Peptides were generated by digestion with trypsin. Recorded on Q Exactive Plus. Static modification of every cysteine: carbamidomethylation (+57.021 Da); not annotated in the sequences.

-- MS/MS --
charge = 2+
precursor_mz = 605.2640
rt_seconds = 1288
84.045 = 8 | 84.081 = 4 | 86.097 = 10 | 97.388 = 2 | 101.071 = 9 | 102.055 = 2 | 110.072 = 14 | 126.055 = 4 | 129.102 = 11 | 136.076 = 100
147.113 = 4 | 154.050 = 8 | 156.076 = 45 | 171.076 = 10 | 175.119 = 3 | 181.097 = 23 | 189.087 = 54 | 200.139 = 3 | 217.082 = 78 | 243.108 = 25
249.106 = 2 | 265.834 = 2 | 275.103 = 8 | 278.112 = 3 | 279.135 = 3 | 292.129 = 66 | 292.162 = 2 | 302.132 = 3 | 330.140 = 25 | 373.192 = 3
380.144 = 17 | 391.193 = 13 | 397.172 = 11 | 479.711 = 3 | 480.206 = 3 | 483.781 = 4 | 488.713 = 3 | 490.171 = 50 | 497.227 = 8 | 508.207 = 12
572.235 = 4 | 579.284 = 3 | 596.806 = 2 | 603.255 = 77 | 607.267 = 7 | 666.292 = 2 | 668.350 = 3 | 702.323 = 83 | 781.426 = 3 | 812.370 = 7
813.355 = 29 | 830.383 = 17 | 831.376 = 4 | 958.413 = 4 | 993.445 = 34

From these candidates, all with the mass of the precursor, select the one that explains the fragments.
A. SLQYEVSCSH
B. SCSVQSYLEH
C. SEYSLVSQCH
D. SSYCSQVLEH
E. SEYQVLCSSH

E, i.e. SEYQVLCSSH.

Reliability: 99%
Fragment assignments:
| m/z | ion |
|---|---|
| 156.076 | y1 +H |
| 243.108 | y2 +S |
| 330.140 | y3 +S |
| 490.171 | y4 +C |
| 603.255 | y5 +L |
| 302.132 | y5^2+ |
| 702.323 | y6 +V |
| 830.383 | y7 +Q |
| 993.445 | y8 +Y |
| 497.227 | y8^2+ |
| 217.082 | b2 +SE |
| 380.144 | b3 +Y |
| 508.207 | b4 +Q |
| 607.267 | b5 +V |
| 812.370 | y7-18 |
| 813.355 | y7-17 |
| 488.713 | y8-17^2+ |
| 189.087 | a2 |
| 480.206 | a4 |
| 292.129 | int YQ |
| 373.192 | int VLC |
| 84.045 | immonium E-18 |
| 86.097 | immonium L/I |
| 101.071 | immonium Q |
| 102.055 | immonium E |
| 110.072 | immonium H |
| 136.076 | immonium Y |